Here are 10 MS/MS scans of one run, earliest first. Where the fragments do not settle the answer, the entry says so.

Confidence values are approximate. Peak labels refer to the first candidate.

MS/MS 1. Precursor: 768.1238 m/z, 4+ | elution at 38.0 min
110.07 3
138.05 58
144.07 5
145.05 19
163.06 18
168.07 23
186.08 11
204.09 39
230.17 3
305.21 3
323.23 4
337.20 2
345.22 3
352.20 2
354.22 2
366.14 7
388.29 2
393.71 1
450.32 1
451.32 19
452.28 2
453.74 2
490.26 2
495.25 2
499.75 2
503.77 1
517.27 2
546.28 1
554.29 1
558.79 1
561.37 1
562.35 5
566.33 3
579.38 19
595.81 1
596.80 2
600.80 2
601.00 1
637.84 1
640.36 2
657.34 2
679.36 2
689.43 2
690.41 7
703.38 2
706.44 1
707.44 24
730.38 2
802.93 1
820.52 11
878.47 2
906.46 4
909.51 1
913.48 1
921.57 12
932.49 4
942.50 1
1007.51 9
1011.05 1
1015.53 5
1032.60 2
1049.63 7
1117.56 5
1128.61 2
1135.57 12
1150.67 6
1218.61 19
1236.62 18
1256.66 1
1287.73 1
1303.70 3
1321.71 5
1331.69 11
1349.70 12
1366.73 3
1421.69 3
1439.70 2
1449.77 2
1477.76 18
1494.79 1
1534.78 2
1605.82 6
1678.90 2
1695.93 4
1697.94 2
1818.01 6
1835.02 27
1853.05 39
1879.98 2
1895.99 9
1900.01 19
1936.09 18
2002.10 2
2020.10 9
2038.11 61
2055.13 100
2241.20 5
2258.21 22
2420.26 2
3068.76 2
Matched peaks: none
Putative peptide: none found
Precursor neutral mass: 3068.466 Da

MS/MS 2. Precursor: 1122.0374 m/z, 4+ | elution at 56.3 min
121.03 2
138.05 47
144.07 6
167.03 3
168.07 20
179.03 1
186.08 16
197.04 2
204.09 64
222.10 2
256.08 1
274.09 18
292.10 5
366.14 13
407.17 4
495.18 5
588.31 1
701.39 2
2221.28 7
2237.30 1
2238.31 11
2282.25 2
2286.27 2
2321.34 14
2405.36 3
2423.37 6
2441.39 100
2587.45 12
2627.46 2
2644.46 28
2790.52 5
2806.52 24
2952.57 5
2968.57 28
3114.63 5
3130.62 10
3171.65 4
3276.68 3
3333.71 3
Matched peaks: none
Putative peptide: unknown
Precursor neutral mass: 4484.120 Da

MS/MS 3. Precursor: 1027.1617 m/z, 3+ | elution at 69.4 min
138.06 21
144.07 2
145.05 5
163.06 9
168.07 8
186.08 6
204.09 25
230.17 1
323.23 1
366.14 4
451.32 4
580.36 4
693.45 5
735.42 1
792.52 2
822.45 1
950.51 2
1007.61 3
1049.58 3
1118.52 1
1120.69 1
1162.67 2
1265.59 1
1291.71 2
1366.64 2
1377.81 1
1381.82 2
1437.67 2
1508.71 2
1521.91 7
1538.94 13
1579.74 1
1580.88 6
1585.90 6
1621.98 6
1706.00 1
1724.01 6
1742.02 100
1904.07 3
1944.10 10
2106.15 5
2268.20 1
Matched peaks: 451.32 -> y(1); 580.36 -> y(2); 693.45 -> y(3); 792.52 -> y(4); 1007.61 -> y(6); 1120.69 -> y(7); 138.06 -> ox HexNAc fragment; 144.07 -> ox HexNAc fragment; 168.07 -> ox HexNAc-2H2O; 186.08 -> ox HexNAc-H2O; 204.09 -> ox HexNAc; 366.14 -> ox HexHexNAc; 1538.94 -> Y0; 1742.02 -> Y1
Putative peptide: [TMTpro]-N[Glycan:HexNAc2Hex7]ISQVLEK[TMTpro] (confidence 90%)
Calculated monoisotopic mass: 3078.4610 Da | Precursor neutral mass: 3078.463 Da

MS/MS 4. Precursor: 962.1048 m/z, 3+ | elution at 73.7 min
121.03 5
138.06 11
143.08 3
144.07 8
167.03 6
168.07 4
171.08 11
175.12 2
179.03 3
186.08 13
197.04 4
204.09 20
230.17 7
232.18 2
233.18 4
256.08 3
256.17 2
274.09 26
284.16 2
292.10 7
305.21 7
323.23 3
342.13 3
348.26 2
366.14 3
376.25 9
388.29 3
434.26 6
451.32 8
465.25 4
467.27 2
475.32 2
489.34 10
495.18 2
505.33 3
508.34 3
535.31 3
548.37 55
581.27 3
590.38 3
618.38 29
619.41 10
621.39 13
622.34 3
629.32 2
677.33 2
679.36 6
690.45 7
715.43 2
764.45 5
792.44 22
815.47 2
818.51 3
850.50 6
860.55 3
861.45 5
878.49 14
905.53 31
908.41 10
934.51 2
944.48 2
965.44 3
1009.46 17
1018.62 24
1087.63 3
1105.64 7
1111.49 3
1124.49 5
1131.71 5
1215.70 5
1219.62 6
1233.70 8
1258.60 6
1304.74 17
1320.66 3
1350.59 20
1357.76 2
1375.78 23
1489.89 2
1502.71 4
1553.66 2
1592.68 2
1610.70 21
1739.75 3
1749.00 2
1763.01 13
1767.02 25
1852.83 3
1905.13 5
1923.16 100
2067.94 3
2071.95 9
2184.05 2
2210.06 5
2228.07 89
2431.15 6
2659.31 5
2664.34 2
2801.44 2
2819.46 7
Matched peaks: 175.12 -> y(1); 581.27 -> y(5); 908.41 -> y(8); 1009.46 -> y(9); 1124.49 -> y(10); 1350.59 -> y(12); 1610.70 -> y(14); 1739.75 -> y(15); 1852.83 -> y(16); 376.25 -> b(1); 489.34 -> b(2); 618.38 -> b(3); 715.43 -> b(4); 878.49 -> b(5); 1219.62 -> b(8); 1320.66 -> b(9); 1592.68 -> y(14)-H2O; 348.26 -> a(1); 590.38 -> a(3); 850.50 -> a(5); 138.06 -> ox HexNAc fragment; 144.07 -> ox HexNAc fragment; 168.07 -> ox HexNAc-2H2O; 186.08 -> ox HexNAc-H2O; 204.09 -> ox HexNAc; 274.09 -> ox NeuAc-H2O; 292.10 -> ox NeuAc; 366.14 -> ox HexHexNAc; 2228.07 -> Y0; 2431.15 -> Y1; 342.13 -> int. PED; 305.21 -> tag ion
Putative peptide: [TMTpro]-ALEPYPEDTPTEMTSSR, carrying O-linked sugar of composition HexNAc1Hex1NeuAc1 (+656.228 Da) at an undetermined site (confidence 90%)
Precursor neutral mass: 2883.293 Da

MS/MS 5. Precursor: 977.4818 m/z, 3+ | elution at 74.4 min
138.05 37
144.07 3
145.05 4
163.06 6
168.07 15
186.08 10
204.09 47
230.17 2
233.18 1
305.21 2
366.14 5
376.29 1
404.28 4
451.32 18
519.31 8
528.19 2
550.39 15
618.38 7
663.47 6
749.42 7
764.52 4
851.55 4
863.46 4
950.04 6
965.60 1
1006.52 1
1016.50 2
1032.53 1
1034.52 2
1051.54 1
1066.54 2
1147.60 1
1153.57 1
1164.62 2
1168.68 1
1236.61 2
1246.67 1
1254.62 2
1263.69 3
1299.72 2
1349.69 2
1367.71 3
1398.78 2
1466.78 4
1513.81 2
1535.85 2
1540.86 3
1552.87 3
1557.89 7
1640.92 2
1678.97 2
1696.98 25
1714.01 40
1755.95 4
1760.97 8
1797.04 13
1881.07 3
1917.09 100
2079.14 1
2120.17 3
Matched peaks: 451.32 -> y(1); 550.39 -> y(2); 663.47 -> y(3); 764.52 -> y(4); 851.55 -> y(5); 965.60 -> y(6); 404.28 -> b(1); 519.31 -> b(2); 618.38 -> b(3); 749.42 -> b(4); 863.46 -> b(5); 1051.54 -> b(7); 1164.62 -> b(8); 1263.69 -> b(9); 1034.52 -> b(7)-NH3; 1147.60 -> b(8)-NH3; 1246.67 -> b(9)-NH3; 376.29 -> a(1); 138.05 -> ox HexNAc fragment; 144.07 -> ox HexNAc fragment; 168.07 -> ox HexNAc-2H2O; 186.08 -> ox HexNAc-H2O; 204.09 -> ox HexNAc; 366.14 -> ox HexHexNAc; 528.19 -> ox Hex2HexNAc; 1714.01 -> Y0; 1917.09 -> Y1; 2120.17 -> Y2; 305.21 -> tag ion
Putative peptide: [TMTpro]-VDVMN[Glycan:HexNAc2Hex5]STLVK[TMTpro] (confidence 90%)
Calculated monoisotopic mass: 2929.4221 Da | Precursor neutral mass: 2929.424 Da

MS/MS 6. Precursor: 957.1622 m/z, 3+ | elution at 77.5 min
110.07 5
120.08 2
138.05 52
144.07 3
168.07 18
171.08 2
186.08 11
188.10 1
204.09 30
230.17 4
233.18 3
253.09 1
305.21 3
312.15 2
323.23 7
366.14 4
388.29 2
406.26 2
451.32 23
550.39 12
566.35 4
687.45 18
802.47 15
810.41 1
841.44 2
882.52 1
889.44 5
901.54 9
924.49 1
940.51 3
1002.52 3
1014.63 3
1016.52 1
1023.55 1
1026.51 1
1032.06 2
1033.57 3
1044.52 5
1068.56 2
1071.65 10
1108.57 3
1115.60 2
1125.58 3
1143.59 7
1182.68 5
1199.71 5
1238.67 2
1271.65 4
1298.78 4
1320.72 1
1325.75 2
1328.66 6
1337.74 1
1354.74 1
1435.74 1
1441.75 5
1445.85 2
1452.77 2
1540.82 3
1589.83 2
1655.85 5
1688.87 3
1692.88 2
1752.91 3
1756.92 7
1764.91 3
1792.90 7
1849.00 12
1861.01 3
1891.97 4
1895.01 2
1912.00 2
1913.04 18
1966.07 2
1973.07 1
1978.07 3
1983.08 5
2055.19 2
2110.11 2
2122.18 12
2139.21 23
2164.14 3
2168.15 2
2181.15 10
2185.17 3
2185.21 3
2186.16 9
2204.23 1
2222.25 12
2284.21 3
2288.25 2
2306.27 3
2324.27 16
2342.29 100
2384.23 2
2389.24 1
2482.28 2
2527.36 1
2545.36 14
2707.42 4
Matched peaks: 451.32 -> y(1); 550.39 -> y(2); 687.45 -> y(3); 802.47 -> y(4); 901.54 -> y(5); 1014.63 -> y(6); 1071.65 -> y(7); 1199.71 -> y(8); 1298.78 -> y(9); 1445.85 -> y(10); 406.26 -> b(1); 841.44 -> b(5); 940.51 -> b(6); 1068.56 -> b(7); 1125.58 -> b(8); 1238.67 -> b(9); 1337.74 -> b(10); 1452.77 -> b(11); 1589.83 -> b(12); 1182.68 -> y(8)-NH3; 1108.57 -> b(8)-NH3; 1320.72 -> b(10)-NH3; 1435.74 -> b(11)-NH3; 138.05 -> ox HexNAc fragment; 144.07 -> ox HexNAc fragment; 168.07 -> ox HexNAc-2H2O; 186.08 -> ox HexNAc-H2O; 204.09 -> ox HexNAc; 366.14 -> ox HexHexNAc; 2139.21 -> Y0; 2342.29 -> Y1; 2545.36 -> Y2; 2707.42 -> Y3; 253.09 -> int. DH; 110.07 -> Imm-H; 120.08 -> Imm-F; 305.21 -> tag ion
Putative peptide: [TMTpro]-TN[Glycan:HexNAc2Hex2]SSFVQGLVDHVK[TMTpro] (confidence 90%)
Calculated monoisotopic mass: 2868.4625 Da | Precursor neutral mass: 2868.465 Da

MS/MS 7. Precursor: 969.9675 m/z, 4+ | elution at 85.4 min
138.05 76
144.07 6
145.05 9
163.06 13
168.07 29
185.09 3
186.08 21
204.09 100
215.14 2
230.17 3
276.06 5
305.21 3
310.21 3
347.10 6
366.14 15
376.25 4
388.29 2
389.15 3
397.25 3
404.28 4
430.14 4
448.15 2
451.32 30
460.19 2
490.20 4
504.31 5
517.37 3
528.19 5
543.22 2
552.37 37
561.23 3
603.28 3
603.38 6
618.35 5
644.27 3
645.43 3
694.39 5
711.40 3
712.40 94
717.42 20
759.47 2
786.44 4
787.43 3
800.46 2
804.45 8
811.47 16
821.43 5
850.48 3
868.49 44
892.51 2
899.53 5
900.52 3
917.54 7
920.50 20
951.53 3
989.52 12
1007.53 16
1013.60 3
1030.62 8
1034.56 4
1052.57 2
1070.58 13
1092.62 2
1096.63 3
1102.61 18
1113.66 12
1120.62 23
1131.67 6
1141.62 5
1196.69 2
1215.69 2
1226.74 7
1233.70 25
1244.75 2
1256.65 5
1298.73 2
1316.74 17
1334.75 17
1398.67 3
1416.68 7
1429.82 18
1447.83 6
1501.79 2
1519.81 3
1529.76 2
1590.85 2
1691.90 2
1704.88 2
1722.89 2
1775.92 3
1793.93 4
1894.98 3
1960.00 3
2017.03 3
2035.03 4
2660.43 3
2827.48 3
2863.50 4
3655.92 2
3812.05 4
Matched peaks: 451.32 -> y(1); 552.37 -> y(2); 712.40 -> y(3); 811.47 -> y(4); 868.49 -> y(5); 1070.58 -> y(7); 1141.62 -> y(8); 1256.65 -> y(9); 1416.68 -> y(10); 1529.76 -> y(11); 376.25 -> b(1); 504.31 -> b(2); 618.35 -> b(3); 717.42 -> b(4); 804.45 -> b(5); 917.54 -> b(6); 1030.62 -> b(7); 1131.67 -> b(8); 1244.75 -> b(9); 1519.81 -> b(11); 1590.85 -> b(12); 1691.90 -> b(13); 694.39 -> y(3)-H2O; 850.48 -> y(5)-H2O; 951.53 -> y(6)-H2O; 1052.57 -> y(7)-H2O; 1398.67 -> y(10)-H2O; 786.44 -> b(5)-H2O; 787.43 -> b(5)-NH3; 899.53 -> b(6)-H2O; 900.52 -> b(6)-NH3; 1013.60 -> b(7)-NH3; 1113.66 -> b(8)-H2O; 1226.74 -> b(9)-H2O; 1501.79 -> b(11)-H2O; 1775.92 -> b(14)-NH3; 138.05 -> ox HexNAc fragment; 144.07 -> ox HexNAc fragment; 168.07 -> ox HexNAc-2H2O; 186.08 -> ox HexNAc-H2O; 204.09 -> ox HexNAc; 366.14 -> ox HexHexNAc; 528.19 -> ox Hex2HexNAc; 2660.43 -> Y0; 2863.50 -> Y1; 215.14 -> int. LT; 276.06 -> int. C[Carbamidomethyl]D; 347.10 -> int. C[Carbamidomethyl]DA; 389.15 -> int. LC[Carbamidomethyl]D; 448.15 -> int. C[Carbamidomethyl]DAT; 460.19 -> int. LC[Carbamidomethyl]DA; 490.20 -> int. TLC[Carbamidomethyl]D; 305.21 -> tag ion
Putative peptide: [TMTpro]-AQN[Glycan:HexNAc2Hex5]VSILTLC[Carbamidomethyl]DATTGVC[Carbamidomethyl]TK[TMTpro] (confidence 90%)
Calculated monoisotopic mass: 3875.8399 Da | Precursor neutral mass: 3875.841 Da

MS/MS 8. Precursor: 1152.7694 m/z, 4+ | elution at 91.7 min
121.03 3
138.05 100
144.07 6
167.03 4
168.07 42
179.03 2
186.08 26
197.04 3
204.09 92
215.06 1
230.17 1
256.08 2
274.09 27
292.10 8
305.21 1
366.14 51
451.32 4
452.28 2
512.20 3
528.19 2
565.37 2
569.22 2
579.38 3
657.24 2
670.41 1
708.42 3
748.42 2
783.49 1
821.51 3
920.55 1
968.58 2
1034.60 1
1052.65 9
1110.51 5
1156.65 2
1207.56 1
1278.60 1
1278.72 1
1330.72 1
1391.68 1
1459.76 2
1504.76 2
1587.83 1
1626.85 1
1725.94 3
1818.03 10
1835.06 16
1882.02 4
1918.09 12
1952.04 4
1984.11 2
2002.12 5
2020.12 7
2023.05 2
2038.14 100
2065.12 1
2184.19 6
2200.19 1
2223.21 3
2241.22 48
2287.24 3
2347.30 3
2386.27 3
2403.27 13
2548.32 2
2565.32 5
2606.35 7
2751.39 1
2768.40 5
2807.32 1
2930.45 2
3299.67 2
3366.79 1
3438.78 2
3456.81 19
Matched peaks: 451.32 -> y(1); 579.38 -> y(2); 708.42 -> y(3); 821.51 -> y(4); 968.58 -> y(5); 1156.65 -> y(7); 452.28 -> b(1); 565.37 -> b(2); 138.05 -> ox HexNAc fragment; 144.07 -> ox HexNAc fragment; 168.07 -> ox HexNAc-2H2O; 186.08 -> ox HexNAc-H2O; 204.09 -> ox HexNAc; 274.09 -> ox NeuAc-H2O; 292.10 -> ox NeuAc; 366.14 -> ox HexHexNAc; 528.19 -> ox Hex2HexNAc; 657.24 -> ox HexHexNAcNeuAc; 1835.06 -> Y0; 2038.14 -> Y1; 2241.22 -> Y2; 2403.27 -> Y3; 2565.32 -> Y4; 305.21 -> tag ion
Putative peptide: [TMTpro]-FINSTFLEQK[TMTpro] plus an N-glycan near 2773 Da; its composition is open (confidence 90%)
Precursor neutral mass: 4607.048 Da

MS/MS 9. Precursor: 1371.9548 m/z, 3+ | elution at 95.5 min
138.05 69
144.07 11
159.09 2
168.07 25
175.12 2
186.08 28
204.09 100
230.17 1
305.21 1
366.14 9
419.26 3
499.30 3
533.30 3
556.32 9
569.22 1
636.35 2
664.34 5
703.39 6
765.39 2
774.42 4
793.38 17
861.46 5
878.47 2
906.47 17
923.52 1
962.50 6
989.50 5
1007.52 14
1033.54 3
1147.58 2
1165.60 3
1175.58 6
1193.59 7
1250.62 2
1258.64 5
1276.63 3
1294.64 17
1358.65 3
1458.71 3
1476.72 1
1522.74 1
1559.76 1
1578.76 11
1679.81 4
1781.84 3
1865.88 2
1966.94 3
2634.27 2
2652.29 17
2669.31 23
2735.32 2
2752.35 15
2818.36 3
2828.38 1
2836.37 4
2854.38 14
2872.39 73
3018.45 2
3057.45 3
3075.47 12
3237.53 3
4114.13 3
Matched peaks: 175.12 -> y(1); 499.30 -> y(4); 556.32 -> y(5); 703.39 -> y(6); 774.42 -> y(7); 861.46 -> y(8); 962.50 -> y(9); 1033.54 -> y(10); 1147.58 -> y(11); 1476.72 -> y(14); 419.26 -> b(1); 533.30 -> b(2); 664.34 -> b(3); 793.38 -> b(4); 906.47 -> b(5); 1007.52 -> b(6); 1193.59 -> b(7); 1294.64 -> b(8); 1522.74 -> b(10); 1966.94 -> b(15); 1358.65 -> y(13)-NH3; 1458.71 -> y(14)-H2O; 989.50 -> b(6)-H2O; 1175.58 -> b(7)-H2O; 1276.63 -> b(8)-H2O; 636.35 -> a(3); 765.39 -> a(4); 878.47 -> a(5); 1165.60 -> a(7); 138.05 -> ox HexNAc fragment; 144.07 -> ox HexNAc fragment; 168.07 -> ox HexNAc-2H2O; 186.08 -> ox HexNAc-H2O; 204.09 -> ox HexNAc; 366.14 -> ox HexHexNAc; 2669.31 -> Y0; 2872.39 -> Y1; 3018.45 -> Y1+Fuc; 3075.47 -> Y2; 3237.53 -> Y3; 159.09 -> Imm-W; 305.21 -> tag ion
Putative peptide: [TMTpro]-NNMEITWTPMN[Glycan:HexNAc4Hex3Fuc1]ATSAFGPNLR (confidence 90%)
Calculated monoisotopic mass: 4112.8401 Da | Precursor neutral mass: 4112.843 Da

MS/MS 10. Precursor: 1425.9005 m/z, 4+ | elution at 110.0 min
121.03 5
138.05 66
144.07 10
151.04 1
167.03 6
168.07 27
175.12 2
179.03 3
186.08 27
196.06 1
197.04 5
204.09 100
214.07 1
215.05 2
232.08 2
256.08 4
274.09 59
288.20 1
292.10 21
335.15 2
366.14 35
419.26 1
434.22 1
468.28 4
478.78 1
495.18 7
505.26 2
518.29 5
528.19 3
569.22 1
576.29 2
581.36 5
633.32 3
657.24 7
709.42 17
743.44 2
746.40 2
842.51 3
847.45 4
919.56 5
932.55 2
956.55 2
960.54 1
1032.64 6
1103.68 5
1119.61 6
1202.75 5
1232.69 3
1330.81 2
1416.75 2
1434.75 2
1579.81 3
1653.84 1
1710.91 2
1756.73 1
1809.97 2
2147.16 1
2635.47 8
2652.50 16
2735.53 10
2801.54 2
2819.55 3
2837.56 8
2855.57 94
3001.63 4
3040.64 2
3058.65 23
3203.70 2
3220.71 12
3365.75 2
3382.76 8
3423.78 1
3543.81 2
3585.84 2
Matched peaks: 175.12 -> y(1); 288.20 -> y(2); 518.29 -> y(4); 633.32 -> y(5); 746.40 -> y(6); 847.45 -> y(7); 960.54 -> y(8); 468.28 -> b(1); 581.36 -> b(2); 709.42 -> b(3); 919.56 -> b(5); 1032.64 -> b(6); 1103.68 -> b(7); 1202.75 -> b(8); 1330.81 -> b(9); 138.05 -> ox HexNAc fragment; 144.07 -> ox HexNAc fragment; 168.07 -> ox HexNAc-2H2O; 186.08 -> ox HexNAc-H2O; 204.09 -> ox HexNAc; 274.09 -> ox NeuAc-H2O; 292.10 -> ox NeuAc; 366.14 -> ox HexHexNAc; 528.19 -> ox Hex2HexNAc; 657.24 -> ox HexHexNAcNeuAc; 2652.50 -> Y0; 2855.57 -> Y1; 3001.63 -> Y1+Fuc; 3058.65 -> Y2; 3220.71 -> Y3; 3382.76 -> Y4
Putative peptide: [TMTpro]-YLQPLLAVQFTN[Glycan:HexNAc6Hex5Fuc1NeuAc3]LTLDTEIR (confidence 90%)
Calculated monoisotopic mass: 5699.5704 Da | Precursor neutral mass: 5699.573 Da

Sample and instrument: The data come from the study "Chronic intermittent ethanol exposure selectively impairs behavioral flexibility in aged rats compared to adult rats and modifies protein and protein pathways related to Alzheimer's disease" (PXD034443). The biological material was derived from Rattus norvegicus. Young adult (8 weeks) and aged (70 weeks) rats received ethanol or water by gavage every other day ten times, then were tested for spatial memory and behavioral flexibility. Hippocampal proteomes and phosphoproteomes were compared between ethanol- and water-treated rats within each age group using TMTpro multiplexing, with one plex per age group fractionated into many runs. Recorded for this sample: material: hippocampus; time: young adult (8 weeks old at start); tmt mix: ethanol gavage and water gavage rats; fraction: 6. Proteins were subjected to digestion with trypsin. The data come from Q Exactive HF.